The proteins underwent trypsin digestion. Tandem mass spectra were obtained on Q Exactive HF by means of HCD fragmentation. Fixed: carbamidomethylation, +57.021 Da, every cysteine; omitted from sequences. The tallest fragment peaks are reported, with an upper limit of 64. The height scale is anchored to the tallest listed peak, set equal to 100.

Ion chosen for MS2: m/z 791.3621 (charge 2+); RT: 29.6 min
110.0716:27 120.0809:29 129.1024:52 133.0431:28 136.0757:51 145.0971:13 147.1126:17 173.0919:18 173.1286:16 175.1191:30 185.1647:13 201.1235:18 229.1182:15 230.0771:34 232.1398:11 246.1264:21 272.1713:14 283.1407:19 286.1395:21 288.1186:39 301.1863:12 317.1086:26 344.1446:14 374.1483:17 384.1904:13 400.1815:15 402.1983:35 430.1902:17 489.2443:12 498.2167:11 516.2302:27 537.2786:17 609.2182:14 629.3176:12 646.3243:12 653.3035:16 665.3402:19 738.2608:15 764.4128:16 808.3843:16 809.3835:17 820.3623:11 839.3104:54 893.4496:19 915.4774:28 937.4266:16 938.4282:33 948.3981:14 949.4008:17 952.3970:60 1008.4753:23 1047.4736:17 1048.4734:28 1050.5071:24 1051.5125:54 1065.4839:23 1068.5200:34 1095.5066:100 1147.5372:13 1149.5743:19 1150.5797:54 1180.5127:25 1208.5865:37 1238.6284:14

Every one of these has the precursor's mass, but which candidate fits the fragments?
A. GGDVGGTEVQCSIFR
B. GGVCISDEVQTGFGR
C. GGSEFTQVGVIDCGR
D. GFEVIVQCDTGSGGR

B, GGVCISDEVQTGFGR.

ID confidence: 90%
Peak identities: 120.08: imm F, 133.04: imm C(cam), 175.12: y1+, 232.14: y2+, 344.14: int(DEV), 374.15: b4+, 537.28: y5+, 665.34: y6+, 764.41: y7+, 893.45: y8+, 1008.48: y9+, 1095.51: y10+, 1208.59: y11+
Further peaks fit a co-eluting peptide: TADLDIITECGCGR/2 at m/z 790.86, with 173.09: b2+, 288.12: b3+, 516.23: b5+, 629.32: b6+, 839.31: y7+, 952.40: y8+, 1065.48: y9+, 1180.51: y10+